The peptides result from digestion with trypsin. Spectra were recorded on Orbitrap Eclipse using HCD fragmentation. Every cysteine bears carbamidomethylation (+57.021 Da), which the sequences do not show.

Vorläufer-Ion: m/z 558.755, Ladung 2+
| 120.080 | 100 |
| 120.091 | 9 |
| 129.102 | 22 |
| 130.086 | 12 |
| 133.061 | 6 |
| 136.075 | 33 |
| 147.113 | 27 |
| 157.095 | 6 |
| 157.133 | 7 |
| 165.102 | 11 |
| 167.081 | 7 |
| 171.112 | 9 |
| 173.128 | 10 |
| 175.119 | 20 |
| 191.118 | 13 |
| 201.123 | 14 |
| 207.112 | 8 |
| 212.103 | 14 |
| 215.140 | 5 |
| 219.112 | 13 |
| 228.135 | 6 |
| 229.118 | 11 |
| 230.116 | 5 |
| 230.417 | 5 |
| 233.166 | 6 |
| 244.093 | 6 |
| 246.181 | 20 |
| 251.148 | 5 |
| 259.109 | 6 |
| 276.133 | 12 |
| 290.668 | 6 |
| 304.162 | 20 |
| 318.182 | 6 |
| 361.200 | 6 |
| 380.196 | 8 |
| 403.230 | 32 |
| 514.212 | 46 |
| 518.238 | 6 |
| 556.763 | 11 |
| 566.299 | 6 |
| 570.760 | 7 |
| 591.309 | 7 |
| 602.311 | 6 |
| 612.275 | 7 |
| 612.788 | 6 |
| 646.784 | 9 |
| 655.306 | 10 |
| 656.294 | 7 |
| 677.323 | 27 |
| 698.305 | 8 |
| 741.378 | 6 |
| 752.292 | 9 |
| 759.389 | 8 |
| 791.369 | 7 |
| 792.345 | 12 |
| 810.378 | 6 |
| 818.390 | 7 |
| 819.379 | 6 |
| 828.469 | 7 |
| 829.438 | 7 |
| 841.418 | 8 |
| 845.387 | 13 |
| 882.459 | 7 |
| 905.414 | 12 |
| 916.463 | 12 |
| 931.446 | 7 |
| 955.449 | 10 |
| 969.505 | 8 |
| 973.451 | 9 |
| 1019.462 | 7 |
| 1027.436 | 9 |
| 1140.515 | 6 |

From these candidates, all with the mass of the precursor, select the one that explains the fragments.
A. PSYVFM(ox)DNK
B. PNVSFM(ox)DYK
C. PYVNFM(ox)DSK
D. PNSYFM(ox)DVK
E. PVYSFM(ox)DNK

D
Compare the matched b and y ions: 2 for A, 4 for B, 2 for C, 7 for D and 2 for E.

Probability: 99%
Labelled peaks: F immonium 120.080, Y immonium 136.075, y_1 147.113, y_1-H2O 129.102, y_2 246.181, b_2 212.103, y_1-NH3 130.086, y_7 905.414, y_8-CH4SO 955.449, y_5 655.306, y_8 1019.462, y_6 818.390